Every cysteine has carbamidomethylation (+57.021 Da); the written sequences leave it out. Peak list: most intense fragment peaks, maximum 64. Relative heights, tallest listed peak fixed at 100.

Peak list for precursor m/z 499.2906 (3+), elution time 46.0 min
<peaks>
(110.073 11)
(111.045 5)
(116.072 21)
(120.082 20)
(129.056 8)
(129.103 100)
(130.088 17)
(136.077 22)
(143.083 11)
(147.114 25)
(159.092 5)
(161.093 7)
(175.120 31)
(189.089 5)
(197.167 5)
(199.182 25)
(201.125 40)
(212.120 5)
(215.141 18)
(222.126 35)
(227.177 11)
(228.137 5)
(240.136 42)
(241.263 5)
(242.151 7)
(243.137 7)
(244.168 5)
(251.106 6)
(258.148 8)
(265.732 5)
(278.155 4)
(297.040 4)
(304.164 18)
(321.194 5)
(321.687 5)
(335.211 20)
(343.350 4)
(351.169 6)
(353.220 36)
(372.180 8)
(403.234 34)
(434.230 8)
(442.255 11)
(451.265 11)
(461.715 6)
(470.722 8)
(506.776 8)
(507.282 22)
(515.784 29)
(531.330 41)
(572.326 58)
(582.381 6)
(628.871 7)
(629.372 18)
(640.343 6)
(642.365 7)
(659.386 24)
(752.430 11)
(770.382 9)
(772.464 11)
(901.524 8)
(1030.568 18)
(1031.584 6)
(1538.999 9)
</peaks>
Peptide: [Gln->pyro-Glu]-QKILEELQKVER, very high
Elemental formula: C66H114N18O21
Calculated monoisotopic mass: 1494.8406 Da
Error: +6.3 ppm
Intensity explained: 53%
Backbone bonds with an ion: 10 of 11
Precursor neutral mass: 1494.850 Da
What each peak is:
175.120,y1
199.182,int IL-CO
215.141,int LE-CO
222.126,b2-H2O
227.177,int IL
240.136,b2
242.151,int LQ
243.137,int LE
304.164,y2
321.194,y5-H2O^2
321.687,y5-NH3^2
335.211,b3-H2O
353.220,b3
372.180,int LEE
403.234,y3
442.255,y7-H2O^2
451.265,y7^2
506.776,y8-H2O^2
515.784,y8^2
531.330,y4
572.326,y9^2
628.871,y10^2
642.365,y5-NH3
659.386,y5
772.464,y6
901.524,y7
1030.568,y8

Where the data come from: The biological material was derived from Homo sapiens. The digestion used trypsin. Precursors were fragmented using HCD.